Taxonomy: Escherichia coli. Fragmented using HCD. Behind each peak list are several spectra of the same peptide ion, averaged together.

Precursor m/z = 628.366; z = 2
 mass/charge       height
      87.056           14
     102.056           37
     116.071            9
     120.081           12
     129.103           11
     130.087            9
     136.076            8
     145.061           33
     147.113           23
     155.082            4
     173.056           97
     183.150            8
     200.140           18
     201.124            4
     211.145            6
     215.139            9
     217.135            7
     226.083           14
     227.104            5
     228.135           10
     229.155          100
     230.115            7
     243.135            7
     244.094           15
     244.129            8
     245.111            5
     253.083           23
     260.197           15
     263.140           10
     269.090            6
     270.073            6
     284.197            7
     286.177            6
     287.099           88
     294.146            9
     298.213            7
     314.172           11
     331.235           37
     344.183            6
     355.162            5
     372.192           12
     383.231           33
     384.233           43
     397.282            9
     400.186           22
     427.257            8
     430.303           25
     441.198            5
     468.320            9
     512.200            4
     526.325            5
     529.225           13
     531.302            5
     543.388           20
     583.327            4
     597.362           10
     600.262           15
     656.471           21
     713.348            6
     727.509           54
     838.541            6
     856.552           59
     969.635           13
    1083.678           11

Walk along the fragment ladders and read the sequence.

Precursor neutral mass is 1254.717 Da (m/z 628.366, charge state 2+).

y ladder, read from the C-terminal end, beginning with water plus a proton (19.018):
y1 147.113: +128.095 = K
y2 260.197: +113.084 = L/I
y3 331.235: +71.038 = A
y4 430.303: +99.068 = V
y5 543.388: +113.085 = L/I
y6 656.471: +113.083 = L/I
y7 727.509: +71.038 = A
y8 856.552: +129.043 = E
y9 969.635: +113.083 = L/I
y10 1083.678: +114.043 = N
Difference between MH+ and the last y ion: 172.05 = possibly D + G

b ladder, starting at 1.007 for a proton, read from the N-terminus:
b(n) 173.056: +172.049 = possibly D + G
b(n) 287.099: +114.043 = N
b(n) 400.186: +113.087 = L/I
b(n) 529.225: +129.039 = E
b(n) 600.262: +71.037 = A
b(n) 713.348: +113.086 = L/I

These steps get as far as <gap 172.049>NLEALLVALK, leaving the gaps open. Each L may be isoleucine.

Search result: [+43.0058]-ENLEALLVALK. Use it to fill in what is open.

- [+43.0058]-E: calculated 172.048, observed 172.049
Whole peptide: calculated 1254.718 Da, measured 1254.717.

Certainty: 0.99
Peak assignments:
imm N	87.056
imm E	102.056
y1-H2O	129.103
y1-NH3	130.087
a1	145.061
y1	147.113
b1	173.056
int(NL-CO)	200.140
int(LE-CO)	215.139
int(NL)	228.135
int(LE)	243.135
y2	260.197
b2-H2O	269.090
b2-NH3	270.073
int(LVA)	284.197
b2	287.099
int(ALL)	298.213
int(LEA)	314.172
y3	331.235
a3	372.192
int(ALLV)	397.282
b3	400.186
int(LEAL)	427.257
y4	430.303
b4-NH3	512.200
b4	529.225
y5	543.388
b5	600.262
y6	656.471
b6	713.348
y7	727.509
y8-H2O	838.541
y8	856.552
y9	969.635
y10	1083.678